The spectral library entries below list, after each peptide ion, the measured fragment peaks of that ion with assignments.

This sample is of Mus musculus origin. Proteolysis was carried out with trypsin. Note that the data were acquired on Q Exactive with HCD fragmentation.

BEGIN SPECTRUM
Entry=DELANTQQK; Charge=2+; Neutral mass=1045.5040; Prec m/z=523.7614
|MZ|I(rel)|ion|
|-----|-----|-----|
|245.0772|1.000|b2+|
|217.0823|0.725|a2+|
|86.0968|0.545|imm(L/I)|
|689.3590|0.492|y6+|
|802.4418|0.307|y7+|
|618.3206|0.271|y5+|
|147.1131|0.207|y1+|
|129.1024|0.204|y1-H2O+|
|358.1622|0.184|b3+|
|84.0812|0.174|imm(K-NH3)|
|181.0611|0.162||
|199.0717|0.137||
|110.0716|0.113||
|88.0397|0.106|a1+|
|505.2874|0.103||
|504.2776|0.103|y4+|
|130.0868|0.102|y1-NH3+|
|102.0554|0.101|imm(E)|
|275.1710|0.098|y2+|
|672.3387|0.086||
|175.1193|0.085||
|92.1691|0.082||
|185.1292|0.079|LA internal|
|101.0712|0.072|imm(Q)|
|84.0448|0.072|imm(E-H2O)|
|258.1448|0.070|y2-NH3+|
|136.0759|0.065||
|157.1337|0.063|LA-CO internal|
|601.2961|0.060|y5-NH3+|
|120.0811|0.056||
|664.3032|0.047||
|185.0557|0.046||
|385.2194|0.046|y3-H2O+|
|785.4154|0.045|y7-NH3+|
|386.2039|0.044|y3-NH3+|
|312.1544|0.043||
|230.1138|0.040|TQ internal|
|257.1609|0.039|y2-H2O+|
|112.0873|0.038||
|87.0796|0.038||
END SPECTRUM
Probability correct: 99%

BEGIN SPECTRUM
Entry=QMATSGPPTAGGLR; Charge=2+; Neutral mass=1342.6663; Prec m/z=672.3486
|MZ|I(rel)|ion|
|-----|-----|-----|
|663.3372|1.000|parent-H2O++|
|768.4385|0.829|y8+|
|912.4915|0.788|y10+|
|825.4592|0.774|y9+|
|129.1026|0.732||
|1084.5747|0.662|y12+|
|260.1065|0.520|b2+|
|384.7213|0.480|y8++|
|184.1085|0.471||
|1013.5388|0.470|y11+|
|232.1117|0.388|a2+|
|331.1439|0.347|b3+|
|147.1128|0.312||
|167.0817|0.311||
|769.4545|0.295||
|214.1010|0.277||
|415.1656|0.262|b4-NH3+|
|101.0711|0.257|a1+|
|314.1168|0.256|b3-NH3+|
|175.1190|0.252|y1+|
|169.0975|0.223||
|242.0956|0.216|b2-H2O+|
|313.1328|0.190|b3-H2O+|
|243.0799|0.177|b2-NH3+|
|305.1818|0.146||
|402.2461|0.145|y4+|
|361.1977|0.142||
|484.1868|0.137||
|654.8283|0.137||
|654.3309|0.135||
|1215.5969|0.135||
|418.2649|0.134||
|218.1500|0.129||
|1100.5529|0.125||
|110.0715|0.117||
|541.2066|0.116||
|136.0759|0.113||
|397.1530|0.111||
|171.0768|0.110||
|130.0864|0.108||
END SPECTRUM
Probability correct: 99%

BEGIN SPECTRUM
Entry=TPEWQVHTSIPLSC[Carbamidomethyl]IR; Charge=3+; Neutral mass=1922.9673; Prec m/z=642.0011
|MZ|I(rel)|ion|
|-----|-----|-----|
|745.4019|1.000|y6+|
|373.2061|0.311|y6++|
|755.4003|0.237||
|1197.6345|0.205||
|524.7462|0.202|b9-H2O++|
|533.7527|0.176|b9++|
|955.5157|0.153||
|1046.5642|0.137|y9+|
|171.1133|0.137|a2+|
|272.1611|0.131||
|828.9349|0.128||
|483.2278|0.127||
|535.2662|0.126|y4+|
|945.5074|0.120|y8+|
|199.1089|0.119|b2+|
|439.7115|0.115|b7++|
|233.1665|0.112||
|228.1347|0.111|QV internal|
|347.1718|0.104||
|261.1585|0.103||
|747.3972|0.103||
|159.0916|0.102|imm(W)|
|175.1194|0.101|y1+|
|159.0774|0.100||
|200.1031|0.098||
|719.8834|0.097||
|474.2231|0.091||
|711.3677|0.089||
|136.0760|0.088||
|425.7148|0.086||
|858.4847|0.086|y7+|
|581.2875|0.083|b10-H2O++|
|227.1022|0.082|PE internal|
|608.3096|0.082||
|567.2893|0.081||
|710.8821|0.080||
|648.3500|0.079|y5+|
|183.1500|0.078||
|911.9732|0.076|y15++|
|1181.6096|0.076||
END SPECTRUM
Probability correct: 99%